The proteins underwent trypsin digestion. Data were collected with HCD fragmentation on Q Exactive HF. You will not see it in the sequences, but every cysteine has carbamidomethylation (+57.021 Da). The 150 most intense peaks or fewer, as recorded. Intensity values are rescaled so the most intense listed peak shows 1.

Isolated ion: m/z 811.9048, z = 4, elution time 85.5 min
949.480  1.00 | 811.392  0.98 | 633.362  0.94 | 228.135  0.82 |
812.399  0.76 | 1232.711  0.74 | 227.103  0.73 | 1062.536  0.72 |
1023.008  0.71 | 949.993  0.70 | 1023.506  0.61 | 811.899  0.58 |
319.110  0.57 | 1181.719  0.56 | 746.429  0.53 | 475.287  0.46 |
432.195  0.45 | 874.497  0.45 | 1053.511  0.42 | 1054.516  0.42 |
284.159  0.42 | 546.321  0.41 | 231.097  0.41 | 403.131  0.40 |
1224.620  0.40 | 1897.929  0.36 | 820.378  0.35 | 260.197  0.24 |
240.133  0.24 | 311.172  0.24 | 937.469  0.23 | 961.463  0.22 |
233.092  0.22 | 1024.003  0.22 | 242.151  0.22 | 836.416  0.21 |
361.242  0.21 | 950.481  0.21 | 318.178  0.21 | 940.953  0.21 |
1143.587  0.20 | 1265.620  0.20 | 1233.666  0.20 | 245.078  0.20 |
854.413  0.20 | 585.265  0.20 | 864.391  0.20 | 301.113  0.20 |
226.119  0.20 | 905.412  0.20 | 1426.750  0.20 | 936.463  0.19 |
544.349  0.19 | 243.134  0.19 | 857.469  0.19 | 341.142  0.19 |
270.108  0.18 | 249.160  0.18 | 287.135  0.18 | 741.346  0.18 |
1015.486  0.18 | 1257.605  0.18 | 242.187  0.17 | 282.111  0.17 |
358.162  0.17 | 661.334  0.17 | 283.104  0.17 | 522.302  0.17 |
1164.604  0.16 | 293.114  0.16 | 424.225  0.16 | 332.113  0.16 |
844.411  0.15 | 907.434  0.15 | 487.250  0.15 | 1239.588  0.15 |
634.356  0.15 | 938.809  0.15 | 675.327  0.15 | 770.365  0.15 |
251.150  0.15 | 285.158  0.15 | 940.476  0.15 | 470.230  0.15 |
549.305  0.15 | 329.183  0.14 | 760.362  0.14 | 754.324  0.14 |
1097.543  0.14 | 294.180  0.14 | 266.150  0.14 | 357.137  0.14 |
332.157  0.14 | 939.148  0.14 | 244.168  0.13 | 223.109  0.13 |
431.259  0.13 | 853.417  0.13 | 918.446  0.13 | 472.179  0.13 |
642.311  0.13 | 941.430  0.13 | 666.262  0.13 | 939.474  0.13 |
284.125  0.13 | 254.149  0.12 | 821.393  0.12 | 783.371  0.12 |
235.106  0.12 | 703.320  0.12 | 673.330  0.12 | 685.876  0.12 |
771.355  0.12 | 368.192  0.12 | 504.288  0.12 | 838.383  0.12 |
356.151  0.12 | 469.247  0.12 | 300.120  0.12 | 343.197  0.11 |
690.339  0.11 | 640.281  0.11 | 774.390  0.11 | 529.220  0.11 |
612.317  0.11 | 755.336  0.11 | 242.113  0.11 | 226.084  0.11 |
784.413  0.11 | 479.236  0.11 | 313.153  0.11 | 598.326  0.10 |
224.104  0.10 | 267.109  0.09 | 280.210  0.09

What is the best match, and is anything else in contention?
LSTEGNLEDLKFPENMGHGSTIQLSANTLK
Reliability: very high

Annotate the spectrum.
242.19 is y2-H2O, 260.20 is y2, 283.10 is int. EGN-H2O, 284.16 is b3-H2O, 287.14 is int. ANT, 301.11 is int. EGN, 311.17 is int. QLS-H2O, 329.18 is int. QLS, 341.14 is int. PEN, 343.20 is int. TIQ, 361.24 is y3, 470.23 is b5-H2O, 475.29 is y4, 546.32 is y5, 633.36 is y6, 666.26 is int. PENMGH, 746.43 is y7, 811.90 is p++++, 836.42 is y16++, 844.41 is b8, 857.47 is y8-NH3, 874.50 is y8, 938.81 is y26+++, 939.15 is y26+++ isotope, 939.47 is y26+++ 2nd isotope, 940.48 is y18-H2O++, 940.95 is y18-NH3++, 941.43 is b9-H2O, 949.48 is y18++, 1015.49 is y28+++, 1023.01 is y19++, 1023.51 is y19++ isotope, 1024.00 is y19++ 2nd isotope, 1143.59 is y21++, 1265.62 is y23++, 1426.75 is y14, 1897.93 is y18

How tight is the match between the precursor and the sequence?
theoretical_mz=811.9093; error=-5.6 ppm.

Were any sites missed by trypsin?
The sequence shows 1: after K11.

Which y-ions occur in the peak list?
y2, y3, y4, y5, y6, y7, y8, y14, y16, y18, y19, y21, y23, y26 and y28.

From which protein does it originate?
Adhesion G protein-coupled receptor L3 (ADGRL3, A0ABI7W3K0), residues 772 to 801.